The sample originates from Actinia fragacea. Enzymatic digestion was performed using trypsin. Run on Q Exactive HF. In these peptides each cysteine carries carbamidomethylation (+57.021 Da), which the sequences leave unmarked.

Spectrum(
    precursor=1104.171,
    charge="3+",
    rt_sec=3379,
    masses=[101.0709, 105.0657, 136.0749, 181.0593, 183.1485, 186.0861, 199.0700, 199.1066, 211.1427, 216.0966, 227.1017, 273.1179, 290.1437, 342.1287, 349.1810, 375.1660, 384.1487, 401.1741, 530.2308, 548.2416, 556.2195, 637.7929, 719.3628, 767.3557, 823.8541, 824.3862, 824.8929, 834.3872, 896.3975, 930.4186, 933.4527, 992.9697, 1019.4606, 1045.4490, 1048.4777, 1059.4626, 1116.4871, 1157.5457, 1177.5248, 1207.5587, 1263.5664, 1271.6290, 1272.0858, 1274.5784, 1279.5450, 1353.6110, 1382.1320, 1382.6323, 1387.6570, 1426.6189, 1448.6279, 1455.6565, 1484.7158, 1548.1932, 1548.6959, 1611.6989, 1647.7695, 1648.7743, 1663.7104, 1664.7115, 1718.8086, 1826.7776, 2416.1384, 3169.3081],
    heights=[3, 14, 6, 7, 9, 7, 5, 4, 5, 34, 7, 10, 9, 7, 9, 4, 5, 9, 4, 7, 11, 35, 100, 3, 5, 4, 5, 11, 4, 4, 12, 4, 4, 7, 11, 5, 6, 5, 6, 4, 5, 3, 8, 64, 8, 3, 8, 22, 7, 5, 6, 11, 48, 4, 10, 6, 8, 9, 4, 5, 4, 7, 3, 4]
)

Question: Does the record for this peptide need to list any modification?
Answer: No, none.

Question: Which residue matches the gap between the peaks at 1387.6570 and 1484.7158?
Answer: Between the peaks lies a gap of 97.0588, matching proline (P), for which the residue mass is 97.0528.

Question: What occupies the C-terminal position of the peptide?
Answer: Arginine, i.e. R.

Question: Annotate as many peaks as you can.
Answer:
m/z 349.1810: y3 +SSR
m/z 719.3628: y7
m/z 834.3872: y8 +D
m/z 933.4527: y9 +V
m/z 1048.4777: y10 +D
m/z 1177.5248: y11 +E
m/z 1274.5784: y12 +P
m/z 637.7929: y12²⁺
m/z 1387.6570: y13 +L
m/z 1484.7158: y14 +P
m/z 1647.7695: y15 +Y
m/z 824.3862: y15²⁺
m/z 1718.8086: y16 +A
m/z 1207.5587: y22²⁺
m/z 1272.0858: y23²⁺ +E
m/z 1353.6110: y24²⁺ +Y
m/z 1382.1320: y25²⁺ +G
m/z 1455.6565: y26²⁺ +F
m/z 1548.1932: y28²⁺ +GQ
m/z 216.0966: b2 +SQ
m/z 273.1179: b3 +G
m/z 401.1741: b4 +Q
m/z 548.2416: b5 +F
m/z 1663.7104: b15
m/z 1826.7776: b16 +Y
m/z 1263.5664: y23-NH3²⁺
m/z 199.0700: b2-NH3
m/z 384.1487: b4-NH3
m/z 530.2308: b5-H2O
m/z 823.8541: b15-NH3²⁺
m/z 183.1485: int(PL-CO)
m/z 186.0861: int(QG)
m/z 199.1066: int(PE-CO)
m/z 211.1427: int(PL)
m/z 227.1017: int(PE)
m/z 342.1287: int(PED)
m/z 556.2195: int(PEDVD)
m/z 101.0709: imm. Q
m/z 136.0749: imm. Y
m/z 824.8929: y15²⁺+i
m/z 1382.6323: y25²⁺+i
m/z 1548.6959: y28²⁺+i
m/z 1648.7743: y15+i
m/z 1664.7115: b15+i

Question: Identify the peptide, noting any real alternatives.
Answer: SQGQFGYETSELHQAYPLPEDVDPSSVSSR (99%)

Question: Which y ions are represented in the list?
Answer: y3, y7, y8, y9, y10, y11, y12, y13, y14, y15, y16, y22, y23, y24, y25, y26 and y28.

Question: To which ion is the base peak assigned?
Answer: Peak m/z 719.3628 -> y7: the last 7 residues (PSSVSSR), charge 1+.

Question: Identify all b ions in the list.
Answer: b2, b3, b4, b5, b15 and b16.